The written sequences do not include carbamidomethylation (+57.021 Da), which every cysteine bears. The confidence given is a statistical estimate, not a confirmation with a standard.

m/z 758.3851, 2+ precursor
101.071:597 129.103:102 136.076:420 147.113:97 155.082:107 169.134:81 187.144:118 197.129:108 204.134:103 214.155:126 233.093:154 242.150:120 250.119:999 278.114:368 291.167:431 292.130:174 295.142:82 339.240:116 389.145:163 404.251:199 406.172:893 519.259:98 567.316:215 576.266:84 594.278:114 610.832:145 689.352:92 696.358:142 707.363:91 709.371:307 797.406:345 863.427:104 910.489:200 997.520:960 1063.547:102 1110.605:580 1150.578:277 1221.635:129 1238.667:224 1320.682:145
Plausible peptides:
* NYQISLTEYISGK: high, 99%
Formula: C68H106N16O23
Precursor error: -4.0 ppm
Precursor neutral mass: 1514.756 Da
Cleavage: one end was not made by the enzyme
Stretches of unproven order: N1-Y2
Peak annotations:
  250.119 a2
  997.520 y9
  406.172 b3
  101.071 Q immonium
  1110.605 y10
  291.167 y3
  136.076 Y immonium
  278.114 b2
  797.406 y7
  1238.667 y11
  567.316 y5
  910.489 y8
  404.251 y4
  292.130 internal-YQ
  389.145 b3-17
  610.832 y11-18^2+
  696.358 y6
  1221.635 y11-17
  214.155 internal-QI-28
  242.150 internal-QI
  204.134 y2
  129.103 y1-18
  519.259 b4
  147.113 y1

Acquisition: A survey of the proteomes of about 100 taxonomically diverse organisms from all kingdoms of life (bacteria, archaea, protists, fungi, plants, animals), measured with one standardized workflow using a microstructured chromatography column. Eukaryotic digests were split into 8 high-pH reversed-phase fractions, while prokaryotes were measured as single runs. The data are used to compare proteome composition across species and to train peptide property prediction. Sample details: organism: Gallus gallus; fraction: high-pH fraction 7. The sample was digested using trypsin. The instrument in this experiment was Q Exactive; ions were fragmented by HCD.